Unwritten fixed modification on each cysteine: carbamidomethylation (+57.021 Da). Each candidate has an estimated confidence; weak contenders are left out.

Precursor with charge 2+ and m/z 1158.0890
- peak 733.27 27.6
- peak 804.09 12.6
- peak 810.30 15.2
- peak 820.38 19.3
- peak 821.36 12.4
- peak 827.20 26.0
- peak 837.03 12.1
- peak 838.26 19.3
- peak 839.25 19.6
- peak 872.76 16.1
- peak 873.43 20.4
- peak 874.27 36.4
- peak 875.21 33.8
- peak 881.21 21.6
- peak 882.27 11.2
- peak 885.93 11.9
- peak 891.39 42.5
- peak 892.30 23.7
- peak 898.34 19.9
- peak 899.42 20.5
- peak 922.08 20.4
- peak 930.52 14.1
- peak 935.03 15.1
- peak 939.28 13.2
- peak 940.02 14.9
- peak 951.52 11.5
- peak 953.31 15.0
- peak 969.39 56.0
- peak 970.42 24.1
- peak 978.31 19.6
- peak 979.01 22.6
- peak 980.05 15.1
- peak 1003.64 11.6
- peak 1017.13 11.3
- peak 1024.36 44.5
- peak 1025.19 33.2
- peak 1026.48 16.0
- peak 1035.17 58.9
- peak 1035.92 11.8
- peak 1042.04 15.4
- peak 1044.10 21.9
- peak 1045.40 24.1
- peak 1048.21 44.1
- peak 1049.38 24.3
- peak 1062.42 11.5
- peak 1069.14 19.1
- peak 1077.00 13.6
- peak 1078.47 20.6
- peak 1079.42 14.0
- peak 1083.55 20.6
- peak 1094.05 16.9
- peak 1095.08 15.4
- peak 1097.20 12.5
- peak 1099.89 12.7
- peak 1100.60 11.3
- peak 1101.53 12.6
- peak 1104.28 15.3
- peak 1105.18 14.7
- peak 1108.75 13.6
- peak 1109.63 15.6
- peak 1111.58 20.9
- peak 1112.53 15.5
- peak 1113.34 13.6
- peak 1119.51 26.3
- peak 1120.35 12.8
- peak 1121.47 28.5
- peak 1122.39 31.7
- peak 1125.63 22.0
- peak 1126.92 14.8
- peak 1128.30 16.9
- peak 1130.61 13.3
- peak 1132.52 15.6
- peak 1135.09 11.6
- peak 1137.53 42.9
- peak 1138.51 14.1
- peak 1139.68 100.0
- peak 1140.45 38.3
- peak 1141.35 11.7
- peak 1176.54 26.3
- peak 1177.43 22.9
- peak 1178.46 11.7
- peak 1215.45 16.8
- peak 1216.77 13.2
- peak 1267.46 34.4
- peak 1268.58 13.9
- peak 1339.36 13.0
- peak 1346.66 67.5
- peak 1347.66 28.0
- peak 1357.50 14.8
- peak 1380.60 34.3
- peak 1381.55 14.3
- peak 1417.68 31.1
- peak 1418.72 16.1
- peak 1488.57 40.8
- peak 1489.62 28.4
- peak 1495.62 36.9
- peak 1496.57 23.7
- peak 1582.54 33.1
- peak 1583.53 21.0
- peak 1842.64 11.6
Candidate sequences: {"LADANEGGVAAGLGALDSPYLLDL": "90%"}
Modifications: none
Formula: C102H163N25O36
Theoretical neutral mass: 2314.1693 Da
Error: -2.5 ppm
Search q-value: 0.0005
Neutral mass: 2314.163 Da
Stretches of unproven order: L1-V9, P19-L24
Annotated peaks: 733.27 (y6); 810.30 (b9-NH3); 820.38 (y7); 821.36 (y7 M+1); 827.20 (b9); 881.21 (b10-NH3); 882.27 (b10-NH3 M+1); 898.34 (b10); 969.39 (b11); 970.42 (b11 M+1); 1026.48 (b12); 1119.51 (y10); 1120.35 (y10 M+1); 1121.47 (b13-H2O); 1122.39 (b13-NH3); 1176.54 (y11); 1177.43 (y11 M+1); 1267.46 (b15); 1268.58 (b15 M+1); 1346.66 (y13); 1347.66 (y13 M+1); 1380.60 (b16); 1381.55 (b16 M+1); 1417.68 (y14); 1418.72 (y14 M+1); 1488.57 (y15); 1489.62 (y15 M+1); 1495.62 (b17); 1496.57 (b17 M+1); 1582.54 (b18); 1583.53 (b18 M+1)

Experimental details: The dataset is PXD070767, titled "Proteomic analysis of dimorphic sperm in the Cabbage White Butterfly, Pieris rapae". Sample: Pieris rapae rapae. Sample details: health: wild-caught adult male. Digestion of the proteins employed trypsin. Data were collected with CID fragmentation on Orbitrap Fusion Lumos. Fragment tolerance: 0.5 m/z.